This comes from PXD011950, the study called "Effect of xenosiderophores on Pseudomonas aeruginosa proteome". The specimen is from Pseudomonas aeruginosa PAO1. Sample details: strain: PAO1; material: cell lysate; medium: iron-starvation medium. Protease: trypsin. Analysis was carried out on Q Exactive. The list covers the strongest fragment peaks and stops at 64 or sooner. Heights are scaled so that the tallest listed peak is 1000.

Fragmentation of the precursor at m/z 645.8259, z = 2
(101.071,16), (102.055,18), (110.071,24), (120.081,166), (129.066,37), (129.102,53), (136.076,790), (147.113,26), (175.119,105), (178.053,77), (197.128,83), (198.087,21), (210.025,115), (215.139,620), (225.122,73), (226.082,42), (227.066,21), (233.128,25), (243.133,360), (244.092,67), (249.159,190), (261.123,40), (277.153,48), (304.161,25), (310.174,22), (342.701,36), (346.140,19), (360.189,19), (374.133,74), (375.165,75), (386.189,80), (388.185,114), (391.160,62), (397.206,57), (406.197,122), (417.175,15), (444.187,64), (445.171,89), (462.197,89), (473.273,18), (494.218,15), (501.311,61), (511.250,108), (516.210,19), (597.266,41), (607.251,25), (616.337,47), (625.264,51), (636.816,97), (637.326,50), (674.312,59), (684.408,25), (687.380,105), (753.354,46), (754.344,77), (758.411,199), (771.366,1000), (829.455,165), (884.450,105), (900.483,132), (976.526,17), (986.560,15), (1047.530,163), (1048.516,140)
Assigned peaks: y1 +R (175.119) | y4 +NLV (501.311) | y5 +D (616.337) | y6 +A (687.380) | y7 +A (758.411) | y8 +A (829.455) | y9 +A (900.483) | b2 +QD (244.092) | b3 +F (391.160) | b4 +A (462.197) | b2-H2O (226.082) | b2-NH3 (227.066) | b3-NH3 (374.133) | b4-H2O (444.187) | b4-NH3 (445.171) | b5-NH3 (516.210) | a1 (101.071) | precursor-H2O++ (636.816) | F immonium (120.081)
Likeliest peptide: QDFAAAADNLVR
P(correct): 99%
Elemental formula: C55H87N17O19 | Calculated mass: 1289.6364 Da | Error: +0.6 ppm | Share of listed intensity explained: 24% | Bond coverage: 8 of 11 | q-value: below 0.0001 | Residues whose order the peaks leave open: Q1-D2, N9-V11
Probably co-isolated: EIYIPYNSYK [z=2] - y1 (147.113) | b2 (243.133) | y2 (310.174) | y3 (397.206) | b3 (406.197) | y4 (511.250) | y5 (674.312) | y6 (771.366) | y7 (884.450)